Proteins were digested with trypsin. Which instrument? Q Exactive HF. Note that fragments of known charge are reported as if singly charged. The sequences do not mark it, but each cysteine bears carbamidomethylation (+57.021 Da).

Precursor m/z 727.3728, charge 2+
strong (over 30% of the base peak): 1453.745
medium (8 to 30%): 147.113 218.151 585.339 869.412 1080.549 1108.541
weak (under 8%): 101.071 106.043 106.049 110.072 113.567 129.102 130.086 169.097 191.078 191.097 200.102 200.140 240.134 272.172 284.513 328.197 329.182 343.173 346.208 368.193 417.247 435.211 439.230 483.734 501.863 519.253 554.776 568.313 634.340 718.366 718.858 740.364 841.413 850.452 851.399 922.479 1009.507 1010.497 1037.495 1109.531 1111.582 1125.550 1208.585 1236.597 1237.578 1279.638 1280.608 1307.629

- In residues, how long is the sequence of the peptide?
  15 residues long.

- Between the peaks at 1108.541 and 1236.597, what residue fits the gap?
  Here the gap is 128.056, a match for glutamine (Q) with its residue mass of 128.059.

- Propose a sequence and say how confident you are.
  - ADRPGTAAEPAAQAK (99%)

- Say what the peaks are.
  101.071: Imm-Q, 129.102: y1-H2O, 130.086: y1-NH3, 147.113: y1, 169.097: int. PA, 200.102: int. AQ, 200.140: y2-H2O, 218.151: y2, 240.134: int. PAA, 328.197: y3-H2O, 329.182: y3-NH3, 343.173: b3, 346.208: y3, 368.193: int. PAAQ, 417.247: y4, 435.211: b9++, 439.230: int. PAAQA, 483.734: b10++, 519.253: b11++, 554.776: b12++, 568.313: y6-NH3, 585.339: y6, 634.340: y13++, 718.366: parent-H2O++, 718.858: parent-NH3++, 740.364: b8, 841.413: a9, 851.399: b9-H2O, 869.412: b9, 1009.507: a11, 1037.495: b11, 1080.549: a12, 1108.541: b12, 1111.582: y12, 1236.597: b13, 1279.638: a14, 1307.629: b14, 1453.745: parent